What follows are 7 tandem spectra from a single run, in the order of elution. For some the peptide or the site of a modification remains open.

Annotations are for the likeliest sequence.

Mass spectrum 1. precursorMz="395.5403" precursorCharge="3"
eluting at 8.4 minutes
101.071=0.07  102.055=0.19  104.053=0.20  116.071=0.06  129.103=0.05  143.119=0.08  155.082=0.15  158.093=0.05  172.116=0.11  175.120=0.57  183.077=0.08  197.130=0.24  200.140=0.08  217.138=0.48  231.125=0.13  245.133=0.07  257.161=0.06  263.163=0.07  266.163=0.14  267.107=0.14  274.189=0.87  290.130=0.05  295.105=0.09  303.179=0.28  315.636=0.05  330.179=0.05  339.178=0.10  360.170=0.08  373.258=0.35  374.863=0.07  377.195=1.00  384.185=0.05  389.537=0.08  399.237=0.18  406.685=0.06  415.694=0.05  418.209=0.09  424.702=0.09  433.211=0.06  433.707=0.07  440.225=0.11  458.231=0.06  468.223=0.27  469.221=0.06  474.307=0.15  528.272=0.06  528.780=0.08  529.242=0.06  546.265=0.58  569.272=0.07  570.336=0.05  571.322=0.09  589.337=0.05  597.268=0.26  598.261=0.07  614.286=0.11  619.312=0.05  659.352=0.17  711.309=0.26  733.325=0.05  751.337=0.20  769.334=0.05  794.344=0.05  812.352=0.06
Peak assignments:
y1 +R	175.12
y2 +V	274.19
y3 +V	373.26
y4 +T	474.31
b2 +[Glu->pyro-Glu]-EA	183.08
b3 +R	339.18
b4 +E	468.22
b5 +E	597.27
b6 +N	711.31
b7 +T	812.35
b7 2+	406.69
y1-NH3	158.09
y2-NH3	257.16
y5-H2O	570.34
y5-NH3	571.32
y9-NH3 2+	528.78
b5-H2O 2+	290.13
b7-H2O	794.34
a2	155.08
a4	440.23
a5	569.27
precursor-H2O 3+	389.54
internal REEN	529.24
imm E	102.06
Candidates:
  [Glu->pyro-Glu]-EAREENTVVR (prob. 65%)
  something else (prob. 35%)
Observed mass: 1183.599 Da

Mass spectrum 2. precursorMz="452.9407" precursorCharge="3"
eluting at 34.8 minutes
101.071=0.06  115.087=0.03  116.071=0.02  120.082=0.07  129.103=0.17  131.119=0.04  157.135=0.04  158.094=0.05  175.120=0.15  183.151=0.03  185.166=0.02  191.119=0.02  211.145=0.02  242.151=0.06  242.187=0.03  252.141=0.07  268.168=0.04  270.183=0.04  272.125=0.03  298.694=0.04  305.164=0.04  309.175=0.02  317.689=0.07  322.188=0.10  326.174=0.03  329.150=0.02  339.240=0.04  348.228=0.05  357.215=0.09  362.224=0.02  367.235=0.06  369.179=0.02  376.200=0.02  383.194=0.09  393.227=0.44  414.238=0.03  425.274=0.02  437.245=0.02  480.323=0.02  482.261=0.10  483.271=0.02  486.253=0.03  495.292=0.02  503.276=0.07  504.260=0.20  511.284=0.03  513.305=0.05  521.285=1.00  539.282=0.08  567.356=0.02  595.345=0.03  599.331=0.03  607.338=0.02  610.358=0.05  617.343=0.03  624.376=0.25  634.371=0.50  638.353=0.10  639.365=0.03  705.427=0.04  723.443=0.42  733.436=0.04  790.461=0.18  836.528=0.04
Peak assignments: none
Candidates: none found
Observed mass: 1355.800 Da

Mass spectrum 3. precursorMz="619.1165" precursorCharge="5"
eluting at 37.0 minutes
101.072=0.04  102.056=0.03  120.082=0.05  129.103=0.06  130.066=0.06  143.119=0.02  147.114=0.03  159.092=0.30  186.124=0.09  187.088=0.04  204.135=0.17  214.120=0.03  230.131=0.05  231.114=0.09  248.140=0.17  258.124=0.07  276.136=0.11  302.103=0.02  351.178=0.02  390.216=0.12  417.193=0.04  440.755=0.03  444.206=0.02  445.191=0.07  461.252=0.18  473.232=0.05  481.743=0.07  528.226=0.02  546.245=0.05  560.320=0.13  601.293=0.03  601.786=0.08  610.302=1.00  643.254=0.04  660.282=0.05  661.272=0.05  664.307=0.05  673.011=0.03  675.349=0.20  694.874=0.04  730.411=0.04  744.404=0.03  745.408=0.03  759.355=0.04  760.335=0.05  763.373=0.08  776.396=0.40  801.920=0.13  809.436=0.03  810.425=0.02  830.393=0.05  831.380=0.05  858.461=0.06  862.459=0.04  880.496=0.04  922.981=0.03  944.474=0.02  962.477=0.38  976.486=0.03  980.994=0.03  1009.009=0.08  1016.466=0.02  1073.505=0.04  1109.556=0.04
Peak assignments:
y1 +K	147.11
y5	675.35
y11 2+	694.87
y12 2+ +V	744.40
y14 2+ +VD[Methyl]	858.46
y15 2+ +E	922.98
y17 2+ +GD	1009.01
y17 3+	673.01
b2 +VN	214.12
b3 +H	351.18
b6 +PSE	664.31
b7 +V	763.37
b8 +V	862.46
b9 +N	976.49
y1-H2O	129.10
y2-NH3 2+	130.07
y3-NH3 2+	187.09
a2	186.12
imm E	102.06
Candidates:
  VNHPSEVVNVGDEVD[Methyl]VMVLRVDRENEK (prob. 35%)
  VNHPSEVVNVGDE[Methyl]VDVMVLRVDRENEK (prob. 30%)
  VNHPSEVVNVGD[Methyl]EVDVMVLRVDRENEK (prob. 10%)
  something else (prob. 25%)
Observed mass: 3090.546 Da

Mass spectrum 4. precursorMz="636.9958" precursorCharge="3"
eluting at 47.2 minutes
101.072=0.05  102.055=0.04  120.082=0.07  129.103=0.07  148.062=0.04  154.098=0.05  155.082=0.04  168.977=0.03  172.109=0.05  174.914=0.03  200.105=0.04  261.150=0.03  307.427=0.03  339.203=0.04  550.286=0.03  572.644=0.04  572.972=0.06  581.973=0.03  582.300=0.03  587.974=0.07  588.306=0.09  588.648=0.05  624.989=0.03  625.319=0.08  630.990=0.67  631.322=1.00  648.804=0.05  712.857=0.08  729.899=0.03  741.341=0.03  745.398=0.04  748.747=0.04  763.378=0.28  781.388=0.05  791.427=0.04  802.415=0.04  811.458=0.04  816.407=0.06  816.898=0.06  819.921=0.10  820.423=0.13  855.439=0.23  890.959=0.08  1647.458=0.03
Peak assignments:
y1 +E	148.06
y2 +L	261.15
y7	588.31
y14 2+	712.86
y15 2+ +T	763.38
y16 2+ +I	819.92
y17 2+ +A	855.44
y18 2+ +A	890.96
b2 +QA	200.11
b17-NH3 2+	816.41
a1	101.07
a2	172.11
precursor-H2O 3+	630.99
precursor-NH3 3+	631.32
imm E	102.06
y16 2+ M+1	820.42
Candidates:
  QAAITKEISEIVGGAAALE plus a calcium ion in place of two protons (+37.947 Da), site not determined (prob. 40%)
  something else (prob. 60%)
Observed mass: 1907.966 Da

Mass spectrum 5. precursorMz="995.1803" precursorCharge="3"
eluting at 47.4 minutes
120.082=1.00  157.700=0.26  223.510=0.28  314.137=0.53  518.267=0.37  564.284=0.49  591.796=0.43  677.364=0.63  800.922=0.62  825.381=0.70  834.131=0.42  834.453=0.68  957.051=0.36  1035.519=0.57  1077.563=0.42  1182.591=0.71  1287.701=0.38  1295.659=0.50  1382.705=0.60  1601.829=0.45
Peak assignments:
y4	564.28
y5 +L	677.36
y9	1077.56
y11 +PI	1287.70
y14 2+ +PES	800.92
b8	825.38
b10 +PI	1035.52
b10 2+	518.27
b11 +F	1182.59
b11 2+	591.80
b12 +L	1295.66
b13 +S	1382.71
internal SPE	314.14
imm F	120.08
Candidates:
  SEHGVISDPIFLSPESPISEALLLM[Oxidation]ER selected as M+1 (prob. 90%)
Modifications: oxidation on M25
Intensity explained: 76%
Backbone bonds with an ion: 9 of 26
Observed mass: 2982.519 Da (M+1 peak)
Order taken from the database: S1-D8, P9-I10, P14-S16, P17-I18, S19-L22, L24-R27

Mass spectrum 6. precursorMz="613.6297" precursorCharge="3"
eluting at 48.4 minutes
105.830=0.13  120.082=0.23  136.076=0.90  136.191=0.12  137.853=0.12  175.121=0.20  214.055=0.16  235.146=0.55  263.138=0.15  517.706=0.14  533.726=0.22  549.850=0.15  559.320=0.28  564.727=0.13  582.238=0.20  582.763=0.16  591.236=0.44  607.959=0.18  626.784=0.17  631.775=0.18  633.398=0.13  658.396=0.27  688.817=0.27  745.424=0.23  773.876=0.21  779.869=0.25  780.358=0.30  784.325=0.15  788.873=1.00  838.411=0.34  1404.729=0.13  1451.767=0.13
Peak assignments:
y1 +R	175.12
y5	559.32
y6 +V	658.40
y7 +S	745.42
y12 2+	688.82
y14 2+ +SL	788.87
y15 2+ +V	838.41
b2 +YV	263.14
b7	784.33
y11-NH3 2+	631.78
y14-H2O 2+	779.87
y14-NH3 2+	780.36
a2	235.15
precursor-NH3 3+	607.96
imm F	120.08
imm Y	136.08
Candidates:
  YVSLPDAYFSVAEALR + a calcium ion in place of two protons (+37.947 Da) (site open) (prob. 90%)
Observed mass: 1837.867 Da

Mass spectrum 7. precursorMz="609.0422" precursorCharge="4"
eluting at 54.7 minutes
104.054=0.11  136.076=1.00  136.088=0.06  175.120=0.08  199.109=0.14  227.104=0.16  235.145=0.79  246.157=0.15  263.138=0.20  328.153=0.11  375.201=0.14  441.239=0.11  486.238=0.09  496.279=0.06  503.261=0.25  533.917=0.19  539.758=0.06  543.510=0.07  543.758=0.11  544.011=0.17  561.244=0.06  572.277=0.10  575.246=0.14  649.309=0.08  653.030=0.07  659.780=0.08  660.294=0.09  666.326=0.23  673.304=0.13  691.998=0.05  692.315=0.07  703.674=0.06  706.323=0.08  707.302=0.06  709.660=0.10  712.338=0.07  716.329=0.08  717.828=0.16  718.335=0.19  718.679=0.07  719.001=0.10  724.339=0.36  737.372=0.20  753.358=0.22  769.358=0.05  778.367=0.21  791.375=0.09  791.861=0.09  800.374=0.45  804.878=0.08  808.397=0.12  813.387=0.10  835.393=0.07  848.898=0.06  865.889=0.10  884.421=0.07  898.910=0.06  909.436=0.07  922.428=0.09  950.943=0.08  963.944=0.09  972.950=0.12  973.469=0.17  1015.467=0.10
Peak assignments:
y1 +R	175.12
y2 +A	246.16
y3 +E	375.20
y4 +Q	503.26
y5 +Y	666.33
y6 +A	737.37
y7 +A	808.40
y8 +T	909.44
y11 2+ +E[Cation:Ca]EL	659.78
y12 2+ +L	716.33
y14 2+ +PA	800.37
y15 2+ +M	865.89
y16 2+ +L	922.43
y17 2+ +T	972.95
y19 4+ +PE	543.51
b2 +YV	263.14
y4-NH3	486.24
y7-NH3	791.38
y14-NH3 2+	791.86
y17-H2O 2+	963.94
b5-H2O	572.28
a2	235.15
internal PE-CO	199.11
internal PE	227.10
internal PET	328.15
internal PETL	441.24
imm M	104.05
imm Y	136.08
y19 4+ M+1	543.76
y19 4+ M+2	544.01
Candidates:
  YVPETLMPALEELTAAYQEAR, carrying a calcium ion in place of two protons (+37.947 Da) at an undetermined site (prob. 90%)
Observed mass: 2432.140 Da

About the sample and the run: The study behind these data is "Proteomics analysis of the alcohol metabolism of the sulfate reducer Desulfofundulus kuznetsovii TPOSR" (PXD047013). Taxonomy: Desulfofundulus sp. TPOSR. The enzyme used for digestion was trypsin. The instrument was Orbitrap Exploris 480, and the fragmentation method was HCD.